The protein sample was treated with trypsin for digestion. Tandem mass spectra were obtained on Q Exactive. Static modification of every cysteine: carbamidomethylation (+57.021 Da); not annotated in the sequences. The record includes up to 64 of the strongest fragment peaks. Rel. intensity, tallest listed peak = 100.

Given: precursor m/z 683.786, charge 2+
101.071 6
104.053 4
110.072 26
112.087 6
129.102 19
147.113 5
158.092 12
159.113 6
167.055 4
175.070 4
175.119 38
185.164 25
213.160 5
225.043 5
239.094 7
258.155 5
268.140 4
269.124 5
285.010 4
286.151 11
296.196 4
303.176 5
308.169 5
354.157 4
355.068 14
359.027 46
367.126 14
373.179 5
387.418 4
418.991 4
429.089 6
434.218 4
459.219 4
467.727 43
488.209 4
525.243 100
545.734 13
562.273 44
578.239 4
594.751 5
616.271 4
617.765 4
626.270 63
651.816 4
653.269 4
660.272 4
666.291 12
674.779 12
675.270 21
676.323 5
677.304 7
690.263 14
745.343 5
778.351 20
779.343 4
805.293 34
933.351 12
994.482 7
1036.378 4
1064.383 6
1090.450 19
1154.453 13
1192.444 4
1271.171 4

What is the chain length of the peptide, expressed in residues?
11 amino acid residues.

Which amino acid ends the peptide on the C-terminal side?
Arginine (R)

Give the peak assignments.
y1 +R: 175.119
y2 +Q: 303.176
y3 +M: 434.218
y4 +Q: 562.273
y5 +D: 677.304
y6 +T: 778.351
y7^2 +R: 467.727
y8^2 +D: 525.243
y10^2 +SD: 626.270
b6: 690.263
b7 +D: 805.293
b8 +Q: 933.351
b9 +M: 1064.383
b10 +Q: 1192.444
y1-NH3: 158.092
y2-NH3: 286.151
y5-NH3: 660.272
y7-NH3^2: 459.219
y10-NH3^2: 617.765
a2: 175.070
precursor-H2O^2: 674.779
precursor-NH3^2: 675.270
int RT: 258.155
int DRT: 373.179
int DDRT: 488.209
Q immonium: 101.071
M immonium: 104.053
R-NH3 immonium: 112.087

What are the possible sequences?
DSDDRTDQMQR
Probability correct: 99%

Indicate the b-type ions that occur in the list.
b6, b7, b8, b9 and b10.

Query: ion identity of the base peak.
At m/z 525.243 the ion is y8^2, which denotes the last 8 residues (DRTDQMQR), charge 2+.